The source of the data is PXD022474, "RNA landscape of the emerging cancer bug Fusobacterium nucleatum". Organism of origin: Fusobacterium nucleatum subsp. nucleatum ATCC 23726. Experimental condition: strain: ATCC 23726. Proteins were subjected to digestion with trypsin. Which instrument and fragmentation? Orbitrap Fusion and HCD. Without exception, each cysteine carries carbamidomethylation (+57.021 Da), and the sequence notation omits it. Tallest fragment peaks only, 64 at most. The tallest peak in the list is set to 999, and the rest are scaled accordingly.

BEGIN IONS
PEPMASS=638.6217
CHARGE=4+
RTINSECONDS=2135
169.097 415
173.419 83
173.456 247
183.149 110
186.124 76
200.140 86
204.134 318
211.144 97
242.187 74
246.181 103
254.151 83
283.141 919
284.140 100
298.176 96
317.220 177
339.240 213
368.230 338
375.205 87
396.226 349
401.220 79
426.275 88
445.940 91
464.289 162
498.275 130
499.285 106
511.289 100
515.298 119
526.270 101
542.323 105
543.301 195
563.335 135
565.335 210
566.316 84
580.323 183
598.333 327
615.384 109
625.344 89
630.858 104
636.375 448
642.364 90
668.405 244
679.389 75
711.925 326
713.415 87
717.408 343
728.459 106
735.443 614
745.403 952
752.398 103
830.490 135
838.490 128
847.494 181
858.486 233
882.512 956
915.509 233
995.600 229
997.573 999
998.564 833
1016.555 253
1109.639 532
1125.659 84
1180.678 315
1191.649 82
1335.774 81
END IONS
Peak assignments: no ion series assigned
Candidate peptides: no confident match